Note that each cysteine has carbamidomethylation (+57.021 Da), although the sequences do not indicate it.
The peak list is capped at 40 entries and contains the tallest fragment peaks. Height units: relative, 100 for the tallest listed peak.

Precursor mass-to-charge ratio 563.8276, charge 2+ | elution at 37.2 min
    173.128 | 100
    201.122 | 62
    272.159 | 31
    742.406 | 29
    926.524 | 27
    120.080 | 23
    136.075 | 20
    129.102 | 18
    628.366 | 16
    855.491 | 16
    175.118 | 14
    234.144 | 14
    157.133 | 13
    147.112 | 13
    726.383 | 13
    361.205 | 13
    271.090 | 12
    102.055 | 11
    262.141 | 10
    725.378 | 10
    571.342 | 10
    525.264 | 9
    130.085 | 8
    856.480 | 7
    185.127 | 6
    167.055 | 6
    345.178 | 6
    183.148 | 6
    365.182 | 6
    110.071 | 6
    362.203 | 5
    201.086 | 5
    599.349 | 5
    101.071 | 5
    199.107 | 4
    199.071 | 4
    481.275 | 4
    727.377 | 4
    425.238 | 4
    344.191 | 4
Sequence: SLALNGPIVDK
Assignment confidence: 0.99
Calculated monoisotopic mass: 1125.6394 Da
Precursor error: +1.1 ppm
Explained intensity: 67%
Backbone bonds with an ion: 8 of 10
Measured neutral mass: 1125.641 Da
Marked peaks: 147.11 y(1), 262.14 y(2), 361.21 y(3), 571.34 y(5), 628.37 y(6), 742.41 y(7), 855.49 y(8), 926.52 y(9), 201.12 b(2), 272.16 b(3), 129.10 y(1)-H2O, 130.09 y(1)-NH3, 725.38 y(7)-NH3, 481.28 b(5)-H2O, 173.13 a(2), 157.13 LA-CO internal, 185.13 LA internal, 425.24 PIVD internal

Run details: The protease used was trypsin. MS/MS acquired on Q Exactive HF-X.